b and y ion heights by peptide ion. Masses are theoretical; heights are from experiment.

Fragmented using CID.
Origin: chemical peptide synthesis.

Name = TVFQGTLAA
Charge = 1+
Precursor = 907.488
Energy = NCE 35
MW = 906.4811
	476.250(6) "b4"
	533.272(6) "b5"
	560.304(19) "y6"
	634.320(13) "b6"
	707.372(43) "y7"
	747.404(79) "b7"
	818.441(100) "b8"

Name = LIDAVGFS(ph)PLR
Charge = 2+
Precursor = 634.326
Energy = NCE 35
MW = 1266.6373
	227.175(8) "b2"
	288.203(1) "y2"
	342.202(12) "b3"
	385.256(26) "y3"
	413.239(14) "b4"
	428.210(2) "y7++"
	463.728(1) "y8++"
	512.308(37) "b5"
	521.242(2) "y9++"
	552.254(27) "y4"
	569.329(11) "b6"
	577.784(11) "y10++"
	699.323(15) "y5"
	716.398(14) "b7"
	756.344(100) "y6"
	855.412(23) "y7"
	883.396(35) "b8"
	926.450(11) "y8"
	1041.476(38) "y9"
	1093.533(4) "b10"

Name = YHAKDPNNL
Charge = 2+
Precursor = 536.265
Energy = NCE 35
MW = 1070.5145
	246.145(3) "y2"
	301.130(87) "b2"
	360.188(2) "y3"
	372.167(17) "b3"
	413.696(12) "b7++"
	454.733(45) "y8++"
	457.241(22) "y4"
	470.717(37) "b8++"
	500.262(6) "b4"
	572.267(5) "y5"
	615.289(12) "b5"
	700.362(20) "y6"
	712.341(2) "b6"
	771.400(100) "y7"
	826.384(7) "b7"

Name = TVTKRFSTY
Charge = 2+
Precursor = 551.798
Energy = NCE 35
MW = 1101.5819
	182.081(9) "y1"
	201.123(13) "b2"
	283.129(8) "y2"
	302.171(6) "b3"
	367.221(1) "b6++"
	370.161(5) "y3"
	401.216(3) "y6++"
	410.737(2) "b7++"
	430.266(3) "b4"
	451.740(100) "y7++"
	461.261(47) "b8++"
	501.274(12) "y8++"
	517.229(1) "y4"
	586.367(6) "b5"
	673.330(15) "y5"
	733.436(4) "b6"
	801.425(12) "y6"
	820.468(7) "b7"
	902.473(68) "y7"
	921.515(5) "b8"

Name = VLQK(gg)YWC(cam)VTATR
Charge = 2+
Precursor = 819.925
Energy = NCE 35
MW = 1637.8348
	276.167(7) "y2"
	341.218(8) "b3"
	347.204(21) "y3"
	354.179(10) "y6++"
	448.251(56) "y4"
	547.320(28) "y5"
	583.356(27) "b4"
	649.819(12) "y9++"
	682.345(2) "b10++"
	707.350(81) "y6"
	713.848(35) "y10++"
	732.869(1) "b11++"
	746.420(51) "b5"
	770.390(27) "y11++"
	893.430(100) "y7"
	932.499(37) "b6"
	1056.493(95) "y8"
	1092.530(14) "b7"
	1191.598(32) "b8"
	1292.646(15) "b9"
	1298.631(35) "y9"
	1363.683(11) "b10"
	1426.690(5) "y10"
	1464.730(7) "b11"